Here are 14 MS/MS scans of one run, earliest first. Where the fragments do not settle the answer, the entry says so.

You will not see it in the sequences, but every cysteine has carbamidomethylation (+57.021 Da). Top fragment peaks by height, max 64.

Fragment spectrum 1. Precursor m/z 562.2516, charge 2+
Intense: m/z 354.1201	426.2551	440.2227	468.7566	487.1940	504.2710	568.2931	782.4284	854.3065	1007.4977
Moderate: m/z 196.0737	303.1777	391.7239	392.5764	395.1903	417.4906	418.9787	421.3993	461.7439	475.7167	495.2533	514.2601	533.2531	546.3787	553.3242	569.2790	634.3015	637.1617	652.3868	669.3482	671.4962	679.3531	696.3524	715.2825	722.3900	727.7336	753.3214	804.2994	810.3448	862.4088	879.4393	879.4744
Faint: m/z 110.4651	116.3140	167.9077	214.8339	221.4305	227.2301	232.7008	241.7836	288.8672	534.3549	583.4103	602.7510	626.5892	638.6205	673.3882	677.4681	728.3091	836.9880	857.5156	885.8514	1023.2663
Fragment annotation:
303.1777 y2+ +QR
568.2931 y4+ +QH
669.3482 y5+ +T
782.4284 y6+ +L
391.7239 y6++
804.2994 b7-NH3+
Plausible peptides:
1. S[Phospho]SSLTQHQR [0.80]
2. SS[Phospho]SLTQHQR [0.05]

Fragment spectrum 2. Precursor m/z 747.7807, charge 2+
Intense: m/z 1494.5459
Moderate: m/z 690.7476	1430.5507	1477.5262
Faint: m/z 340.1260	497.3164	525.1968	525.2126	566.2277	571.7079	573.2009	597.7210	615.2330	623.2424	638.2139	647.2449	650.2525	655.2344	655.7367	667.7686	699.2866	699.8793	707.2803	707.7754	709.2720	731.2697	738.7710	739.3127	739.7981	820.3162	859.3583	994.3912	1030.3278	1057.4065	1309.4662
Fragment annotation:
709.2720 y4+
597.7210 y8++
1309.4662 y9+ +D
655.2344 y9++
690.7476 y10++ +A
525.2126 b5+
738.7710 parent-H2O++
1494.5459 parent+
655.7367 y9++ 13C
Plausible peptides:
1. NADHSM[Oxidation]NY[Phospho]QYR [0.60]
2. NADHSM[Oxidation]NYQY[Phospho]R [0.30]

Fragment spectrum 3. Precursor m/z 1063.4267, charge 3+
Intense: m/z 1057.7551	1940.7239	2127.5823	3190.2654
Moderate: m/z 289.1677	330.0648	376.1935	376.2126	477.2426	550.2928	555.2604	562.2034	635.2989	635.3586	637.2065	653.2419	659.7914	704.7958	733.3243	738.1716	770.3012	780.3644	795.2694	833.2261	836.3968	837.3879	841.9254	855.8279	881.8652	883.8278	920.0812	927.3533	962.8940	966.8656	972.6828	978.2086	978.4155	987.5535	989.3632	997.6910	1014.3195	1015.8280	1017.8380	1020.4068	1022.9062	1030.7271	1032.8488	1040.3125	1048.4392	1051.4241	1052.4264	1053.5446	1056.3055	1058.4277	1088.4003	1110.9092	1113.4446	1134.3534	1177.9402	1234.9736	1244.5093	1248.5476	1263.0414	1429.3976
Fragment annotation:
376.1935 y4+
477.2426 y5+ +T
635.2989 y7+ +SA
836.3968 y10+ +GGS
883.8278 y20++
927.3533 y21++ +S
1940.7239 y22+ +S
1020.4068 y23++ +V
1113.4446 y25++ +SV
1248.5476 b16+
1234.9736 y28-H2O++
1057.7551 parent-NH3+++
Plausible peptides:
1. GSQGGGGGGSSSSSVVSSGGDEGY[Phospho]GTGGGGSSATSGGR [0.60]

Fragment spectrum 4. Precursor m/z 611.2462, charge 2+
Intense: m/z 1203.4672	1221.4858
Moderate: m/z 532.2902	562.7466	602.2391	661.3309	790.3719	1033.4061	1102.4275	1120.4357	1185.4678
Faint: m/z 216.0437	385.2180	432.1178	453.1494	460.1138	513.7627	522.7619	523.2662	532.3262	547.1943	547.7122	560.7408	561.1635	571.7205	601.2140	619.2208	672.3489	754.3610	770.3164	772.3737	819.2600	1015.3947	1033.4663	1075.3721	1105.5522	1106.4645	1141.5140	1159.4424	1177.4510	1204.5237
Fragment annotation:
385.2180 y3+ +THK
532.2902 y4+ +F
661.3309 y5+ +E
790.3719 y6+ +E
1033.4061 y7+ +Y[Phospho]
1120.4357 y8+ +S
432.1178 b3+ +TSY[Phospho]
561.1635 b4+ +E
1075.3721 b8+
772.3737 y6-H2O+
1015.3947 y7-H2O+
1102.4275 y8-H2O+
819.2600 b6-H2O+
602.2391 parent-H2O++
1221.4858 parent+
460.1138 int(SY[Phospho]E)
216.0437 imm(Y(ph))
Plausible peptides:
1. TSY[Phospho]EEFTHK [0.99]

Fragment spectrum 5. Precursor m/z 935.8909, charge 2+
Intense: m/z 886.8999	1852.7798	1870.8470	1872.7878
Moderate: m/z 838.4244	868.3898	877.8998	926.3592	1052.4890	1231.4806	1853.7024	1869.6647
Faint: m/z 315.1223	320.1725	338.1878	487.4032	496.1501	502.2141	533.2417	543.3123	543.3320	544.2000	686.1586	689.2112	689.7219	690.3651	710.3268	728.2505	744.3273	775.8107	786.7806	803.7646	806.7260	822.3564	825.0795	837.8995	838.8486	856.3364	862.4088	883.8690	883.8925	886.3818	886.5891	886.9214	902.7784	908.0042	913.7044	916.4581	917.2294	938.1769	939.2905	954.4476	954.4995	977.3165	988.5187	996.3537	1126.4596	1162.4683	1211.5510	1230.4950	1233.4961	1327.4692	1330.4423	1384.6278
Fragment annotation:
543.3320 y5+
710.3268 y6+ +S[Phospho]
868.3898 y8+ +SA
1052.4890 y10+ +PS
1233.4961 y11+ +T[Phospho]
320.1725 b2+ +RY
954.4995 y10-H3PO4+
1230.4950 b12-H3PO4+
886.8999 parent-H3PO4++
Plausible peptides:
1. RYSSSGT[Phospho]PSSAS[Phospho]PALSR [0.65]
2. RYS[Phospho]SSGTPSSAS[Phospho]PALSR [0.10]

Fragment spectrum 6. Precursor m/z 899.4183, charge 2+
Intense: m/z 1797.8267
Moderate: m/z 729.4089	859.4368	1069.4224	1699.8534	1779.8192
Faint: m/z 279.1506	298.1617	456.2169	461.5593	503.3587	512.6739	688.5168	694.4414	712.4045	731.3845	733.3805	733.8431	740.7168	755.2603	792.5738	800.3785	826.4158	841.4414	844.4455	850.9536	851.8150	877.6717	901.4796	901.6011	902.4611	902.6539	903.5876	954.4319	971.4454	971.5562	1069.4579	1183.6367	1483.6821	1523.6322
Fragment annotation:
729.4089 y6+
844.4455 y7+ +D
901.4796 y8+ +G
1483.6821 y13+
1069.4224 b10+
1523.6322 b14+
826.4158 y7-H2O+
971.4454 b10-H3PO4+
1797.8267 parent+
Plausible peptides:
1. NTVSQS[Phospho]ISGDPEIDKK [0.40]
2. NTVSQSIS[Phospho]GDPEIDKK [0.30]
3. NTVS[Phospho]QSISGDPEIDKK [0.20]

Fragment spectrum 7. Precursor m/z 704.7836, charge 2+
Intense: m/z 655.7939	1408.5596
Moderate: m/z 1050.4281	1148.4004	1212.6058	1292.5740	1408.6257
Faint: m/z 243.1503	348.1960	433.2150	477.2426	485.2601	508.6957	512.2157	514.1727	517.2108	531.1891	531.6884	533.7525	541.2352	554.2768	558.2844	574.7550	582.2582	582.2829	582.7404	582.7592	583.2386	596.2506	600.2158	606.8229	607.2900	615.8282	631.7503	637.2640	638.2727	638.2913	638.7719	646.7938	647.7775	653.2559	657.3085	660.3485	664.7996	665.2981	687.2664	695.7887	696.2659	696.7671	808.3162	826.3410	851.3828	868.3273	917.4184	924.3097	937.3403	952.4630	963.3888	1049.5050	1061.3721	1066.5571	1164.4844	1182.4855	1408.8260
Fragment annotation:
541.2352 y4+
924.3097 y7+ +S[Phospho]TD
1061.3721 y8+ +H
531.1891 y8++
348.1960 b3+ +FLS
485.2601 b4+ +H
868.3273 b7+ +S[Phospho]TD
1148.4004 b9+ +S[Phospho]L
558.2844 y5-H3PO4+
826.3410 y7-H3PO4+
963.3888 y8-H3PO4+
582.2582 y10-H3PO4++
243.1503 b2-H2O+
554.2768 b5-H3PO4+
937.3403 b8-H3PO4+
1050.4281 b9-H3PO4+
1164.4844 b10-H3PO4+
582.7404 b10-H3PO4++
655.7939 parent-H3PO4++
695.7887 parent-H2O++
696.2659 parent-NH3++
1408.5596 parent+
Plausible peptides:
1. FLSHS[Phospho]TDS[Phospho]LNK [0.90]
2. FLSHST[Phospho]DS[Phospho]LNK [0.10]

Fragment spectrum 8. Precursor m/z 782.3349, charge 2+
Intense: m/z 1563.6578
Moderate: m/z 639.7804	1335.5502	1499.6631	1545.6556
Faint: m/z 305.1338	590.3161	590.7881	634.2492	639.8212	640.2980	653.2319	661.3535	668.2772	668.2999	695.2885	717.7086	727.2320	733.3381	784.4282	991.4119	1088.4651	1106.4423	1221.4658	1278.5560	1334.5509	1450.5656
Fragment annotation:
1335.5502 y11+
668.2772 y11++
1450.5656 y12+ +D
733.3381 parent-H3PO4++
1563.6578 parent+
Plausible peptides:
1. IDTM[Oxidation]GTY[Phospho]HGMTLK [0.30]
2. IDTMGTY[Phospho]HGM[Oxidation]TLK [0.25]

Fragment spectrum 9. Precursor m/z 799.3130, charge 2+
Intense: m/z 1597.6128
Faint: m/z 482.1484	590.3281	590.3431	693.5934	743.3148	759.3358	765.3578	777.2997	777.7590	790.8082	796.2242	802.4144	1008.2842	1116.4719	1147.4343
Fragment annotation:
590.3281 y5+
802.4144 y7+ +PD
1116.4719 y9+ +AY[Phospho]
482.1484 b3+ +TY[Phospho]H
796.2242 b5+ +AY[Phospho]
1008.2842 b7+ +PD
790.8082 parent-NH3++
1597.6128 parent+
Plausible peptides:
1. TY[Phospho]HAY[Phospho]PDFAPQK [0.80]
2. T[Phospho]YHAY[Phospho]PDFAPQK [0.10]

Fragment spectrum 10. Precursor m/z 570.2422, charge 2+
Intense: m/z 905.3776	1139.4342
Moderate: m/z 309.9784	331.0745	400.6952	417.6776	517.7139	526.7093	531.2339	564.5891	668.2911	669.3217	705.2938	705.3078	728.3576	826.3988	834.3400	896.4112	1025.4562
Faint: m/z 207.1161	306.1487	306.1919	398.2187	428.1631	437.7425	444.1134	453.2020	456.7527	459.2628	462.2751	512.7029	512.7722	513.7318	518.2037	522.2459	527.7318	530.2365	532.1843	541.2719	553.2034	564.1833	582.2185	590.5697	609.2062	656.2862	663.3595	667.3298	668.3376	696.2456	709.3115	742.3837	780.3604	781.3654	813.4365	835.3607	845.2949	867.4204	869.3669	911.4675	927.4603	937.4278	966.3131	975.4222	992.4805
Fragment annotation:
462.2751 y4+
705.2938 y5+ +Y[Phospho]
834.3400 y6+ +E
417.6776 y6++
905.3776 y7+ +A
453.2020 y7++
306.1487 b3+ +SFA
517.7139 y8-H2O++
518.2037 y8-NH3++
207.1161 a2+
Plausible peptides:
1. SFAEY[Phospho]SSLR [0.98]

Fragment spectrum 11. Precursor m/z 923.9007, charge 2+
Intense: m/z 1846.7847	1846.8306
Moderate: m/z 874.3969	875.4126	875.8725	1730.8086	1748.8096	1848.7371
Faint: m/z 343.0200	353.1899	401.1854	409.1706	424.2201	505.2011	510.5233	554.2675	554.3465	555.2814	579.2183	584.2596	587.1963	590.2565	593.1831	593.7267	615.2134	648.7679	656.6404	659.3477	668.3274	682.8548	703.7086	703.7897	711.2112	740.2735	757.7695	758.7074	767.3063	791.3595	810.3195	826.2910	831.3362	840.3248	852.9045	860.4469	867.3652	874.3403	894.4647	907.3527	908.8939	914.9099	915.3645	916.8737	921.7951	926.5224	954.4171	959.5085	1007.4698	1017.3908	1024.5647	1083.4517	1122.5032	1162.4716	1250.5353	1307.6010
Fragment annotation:
840.3248 y7+
590.2565 y10++ +PEL
424.2201 b4+
1007.4698 b9+
1162.4716 y10-NH3+
703.7897 y12-NH3++
1846.7847 parent+
Plausible peptides:
1. [Gln->pyro-Glu]-QQIAEDPELTHS[Phospho]SSNK [0.20]
2. [Gln->pyro-Glu]-QQIAEDPELTHSS[Phospho]SNK [0.20]
3. [Gln->pyro-Glu]-QQIAEDPELTHSSS[Phospho]NK [0.15]
4. [Gln->pyro-Glu]-QQIAEDPELT[Phospho]HSSSNK [0.10]

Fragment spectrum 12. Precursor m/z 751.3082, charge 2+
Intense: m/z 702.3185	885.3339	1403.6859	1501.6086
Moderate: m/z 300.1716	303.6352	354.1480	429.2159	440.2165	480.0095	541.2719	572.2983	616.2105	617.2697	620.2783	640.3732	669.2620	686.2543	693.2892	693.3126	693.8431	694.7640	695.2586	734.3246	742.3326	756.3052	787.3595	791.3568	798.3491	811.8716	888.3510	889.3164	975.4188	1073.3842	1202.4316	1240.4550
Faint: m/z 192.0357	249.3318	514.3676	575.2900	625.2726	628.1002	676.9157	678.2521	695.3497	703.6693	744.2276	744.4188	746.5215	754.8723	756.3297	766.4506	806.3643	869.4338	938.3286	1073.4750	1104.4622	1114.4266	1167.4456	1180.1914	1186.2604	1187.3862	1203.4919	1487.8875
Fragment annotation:
669.2620 y7+
756.3052 y8+ +S
885.3339 y9+ +E
1073.3842 y11+ +GM
1202.4316 y12+ +E
694.7640 y13++ +W
300.1716 b2+ +IW
429.2159 b3+ +E
617.2697 b5+ +GM
787.3595 y9-H3PO4+
975.4188 y11-H3PO4+
1104.4622 y12-H3PO4+
686.2543 y13-NH3++
702.3185 parent-H3PO4++
1501.6086 parent+
Plausible peptides:
1. IWEGMESSGGS[Phospho]PGK [0.80]
2. IWEGMESS[Phospho]GGSPGK [0.10]

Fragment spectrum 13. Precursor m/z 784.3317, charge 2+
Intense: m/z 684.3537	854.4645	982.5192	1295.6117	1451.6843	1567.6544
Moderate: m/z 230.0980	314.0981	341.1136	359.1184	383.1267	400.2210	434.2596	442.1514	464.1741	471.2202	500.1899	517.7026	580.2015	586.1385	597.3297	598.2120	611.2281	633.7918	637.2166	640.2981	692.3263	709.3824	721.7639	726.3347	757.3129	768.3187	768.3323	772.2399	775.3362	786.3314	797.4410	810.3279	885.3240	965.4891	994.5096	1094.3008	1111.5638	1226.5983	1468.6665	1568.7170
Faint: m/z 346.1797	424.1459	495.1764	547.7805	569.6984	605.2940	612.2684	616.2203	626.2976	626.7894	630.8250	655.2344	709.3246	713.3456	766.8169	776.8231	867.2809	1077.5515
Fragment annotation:
434.2596 y4+
597.3297 y5+ +Y
684.3537 y6+ +S
797.4410 y7+ +L
854.4645 y8+ +G
982.5192 y9+ +Q
1111.5638 y10+ +E
1226.5983 y11+ +D
586.1385 b5+
965.4891 y9-NH3+
547.7805 y10-NH3++
605.2940 y11-NH3++
1295.6117 y12-H3PO4+
359.1184 b4-H3PO4+
616.2203 b6-H3PO4+
786.3314 b8-H3PO4+
867.2809 b8-NH3+
775.3362 parent-H2O++
1567.6544 parent+
Plausible peptides:
1. SSS[Phospho]DEQGLSYSSLK [0.35]
2. S[Phospho]SSDEQGLSYSSLK [0.35]
3. SS[Phospho]SDEQGLSYSSLK [0.25]

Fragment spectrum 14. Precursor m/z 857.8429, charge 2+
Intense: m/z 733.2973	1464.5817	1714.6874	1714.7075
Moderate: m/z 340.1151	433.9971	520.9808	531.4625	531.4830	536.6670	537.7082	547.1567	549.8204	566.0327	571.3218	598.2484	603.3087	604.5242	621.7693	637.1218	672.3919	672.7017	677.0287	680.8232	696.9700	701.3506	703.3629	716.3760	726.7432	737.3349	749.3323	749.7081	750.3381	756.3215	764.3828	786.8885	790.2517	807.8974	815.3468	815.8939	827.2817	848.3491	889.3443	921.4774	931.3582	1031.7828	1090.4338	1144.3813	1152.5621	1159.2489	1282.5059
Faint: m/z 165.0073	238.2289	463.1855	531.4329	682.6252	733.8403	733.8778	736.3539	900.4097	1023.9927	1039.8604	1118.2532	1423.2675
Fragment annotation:
571.3218 y5+
1464.5817 y12+
463.1855 b4+
1144.3813 b9+
1714.6874 parent+
Plausible peptides:
1. SYPDYMY[Phospho]GSPGELR [0.30]
2. SYPDY[Phospho]MYGSPGELR [0.25]

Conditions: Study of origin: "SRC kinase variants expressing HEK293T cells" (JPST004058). The sample analysed here came from Homo sapiens. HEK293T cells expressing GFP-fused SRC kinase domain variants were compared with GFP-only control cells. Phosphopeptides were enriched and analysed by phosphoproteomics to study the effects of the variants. Sample details: strain: HEK293T; material: cell lysate; extract: TiO2 phosphopeptide enrichment. The proteins were cleaved with trypsin.